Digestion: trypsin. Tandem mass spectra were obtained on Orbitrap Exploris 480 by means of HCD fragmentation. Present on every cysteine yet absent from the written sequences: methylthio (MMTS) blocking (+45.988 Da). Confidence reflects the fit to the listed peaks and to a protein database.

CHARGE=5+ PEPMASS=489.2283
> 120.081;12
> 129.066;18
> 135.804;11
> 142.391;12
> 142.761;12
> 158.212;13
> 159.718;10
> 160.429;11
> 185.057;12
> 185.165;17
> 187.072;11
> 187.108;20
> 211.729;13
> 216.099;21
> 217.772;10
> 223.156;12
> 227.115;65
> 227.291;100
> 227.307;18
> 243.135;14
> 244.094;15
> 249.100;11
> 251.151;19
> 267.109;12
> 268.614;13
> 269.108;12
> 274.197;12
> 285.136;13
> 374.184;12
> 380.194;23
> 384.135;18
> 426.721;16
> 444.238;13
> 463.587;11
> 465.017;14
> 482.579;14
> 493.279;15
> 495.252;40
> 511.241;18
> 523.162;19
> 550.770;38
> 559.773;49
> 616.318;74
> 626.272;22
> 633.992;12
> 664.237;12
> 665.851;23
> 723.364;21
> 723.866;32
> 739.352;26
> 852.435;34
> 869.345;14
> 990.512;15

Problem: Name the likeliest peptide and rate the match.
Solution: NEDMHIEGADVIEHIIDHFHA
Estimated confidence: 99%
Not ruled out: nothing close

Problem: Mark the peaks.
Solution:
mz,ion
120.081,Imm-F
129.066,GA internal
187.072,EG internal
216.099,a2
223.156,HI-CO internal
227.115,y2
243.135,IE internal
244.094,b2
249.100,EH-H2O internal
251.151,HI internal
267.109,EH internal
269.108,MH internal
285.136,HF internal
374.184,y3
380.194,HIE internal
384.135,DMH internal
426.721,y7^2
444.238,y11^3
482.579,y12^3
493.279,IEHI internal
495.252,y8^2
511.241,y4
550.770,y9-H2O^2
559.773,y9^2
616.318,y10^2
626.272,y5
665.851,y11^2
723.364,y12^2
723.866,y12^2+i
739.352,y6
852.435,y7
869.345,b7

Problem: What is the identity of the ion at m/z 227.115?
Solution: The annotation at m/z 227.115 is y2, which stands for the last 2 residues (HA), charge 1+.